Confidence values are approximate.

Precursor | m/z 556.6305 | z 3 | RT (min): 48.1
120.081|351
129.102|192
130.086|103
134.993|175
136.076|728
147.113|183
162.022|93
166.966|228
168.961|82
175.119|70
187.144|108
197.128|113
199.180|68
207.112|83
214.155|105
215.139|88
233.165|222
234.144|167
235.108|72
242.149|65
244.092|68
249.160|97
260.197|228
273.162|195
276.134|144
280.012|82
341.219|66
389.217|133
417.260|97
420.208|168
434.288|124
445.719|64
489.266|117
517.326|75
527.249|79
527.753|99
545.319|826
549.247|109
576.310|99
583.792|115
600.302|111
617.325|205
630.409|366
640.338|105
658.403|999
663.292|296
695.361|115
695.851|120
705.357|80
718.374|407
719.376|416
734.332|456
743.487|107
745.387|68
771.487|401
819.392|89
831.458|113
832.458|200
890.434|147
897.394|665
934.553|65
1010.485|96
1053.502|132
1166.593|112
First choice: RIFQILYANEGESK (very strong, 99%)
Formula: C75H118N20O23
Theoretical neutral mass: 1666.8679 Da
Mass error: +1.1 ppm
Explained intensity: 60%
Bonds covered: 10 of 13
Source protein: Rho-associated protein kinase 2 (ROCK2, O75116)
Protein positions: 1226-1239
Stretches of unproven order: R1-F3, G11-E12
Assigned peaks: 147.113 is y1, 234.144 is y2, 420.208 is y4, 549.247 is y5, 663.292 is y6, 734.332 is y7, 897.394 is y8, 1010.485 is y9, 417.260 is b3, 545.319 is b4, 273.162 is b4++, 658.403 is b5, 771.487 is b6, 934.553 is b7, 129.102 is y1-H2O, 130.086 is y1-NH3, 517.326 is a4, 630.409 is a5, 743.487 is a6, 207.112 is int YA-CO, 214.155 is int QI-CO, 235.108 is int YA, 242.149 is int QI, 244.092 is int NE, 276.134 is int FQ, 389.217 is int IFQ, 120.081 is F immonium, 136.076 is Y immonium

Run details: Species: Homo sapiens. Ion dissociation was performed by HCD.